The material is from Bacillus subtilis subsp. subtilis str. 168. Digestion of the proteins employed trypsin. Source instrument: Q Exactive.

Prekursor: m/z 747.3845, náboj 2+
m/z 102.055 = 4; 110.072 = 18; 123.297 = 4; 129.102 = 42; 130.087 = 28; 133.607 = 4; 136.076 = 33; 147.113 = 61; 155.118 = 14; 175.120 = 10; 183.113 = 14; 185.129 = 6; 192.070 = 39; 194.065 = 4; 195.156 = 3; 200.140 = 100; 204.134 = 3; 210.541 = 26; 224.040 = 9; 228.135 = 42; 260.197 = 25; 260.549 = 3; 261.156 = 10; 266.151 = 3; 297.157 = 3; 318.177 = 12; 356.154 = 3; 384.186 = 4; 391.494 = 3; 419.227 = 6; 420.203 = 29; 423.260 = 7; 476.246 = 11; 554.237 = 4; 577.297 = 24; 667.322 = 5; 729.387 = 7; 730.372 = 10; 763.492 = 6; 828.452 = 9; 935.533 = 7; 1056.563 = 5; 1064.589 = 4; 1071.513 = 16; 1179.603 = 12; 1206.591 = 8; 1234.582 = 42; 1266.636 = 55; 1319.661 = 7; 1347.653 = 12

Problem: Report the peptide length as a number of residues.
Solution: 13 residues.

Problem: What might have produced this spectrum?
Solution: NLSDEGDRLAYIK
Assignment confidence: near certain, 99%

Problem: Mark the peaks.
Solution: [(147.11, "y1"), (260.20, "y2"), (423.26, "y3"), (763.49, "y6"), (935.53, "y8"), (1064.59, "y9"), (1179.60, "y10"), (1266.64, "y11"), (228.14, "b2"), (1071.51, "b10"), (1234.58, "b11"), (1347.65, "b12"), (129.10, "y1-H2O"), (130.09, "y1-NH3"), (297.16, "b3-H2O"), (200.14, "a2"), (1319.66, "a12"), (185.13, "int(LA)"), (102.06, "imm(E)"), (136.08, "imm(Y)")]

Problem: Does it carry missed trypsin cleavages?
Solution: 1 skipped, after R8.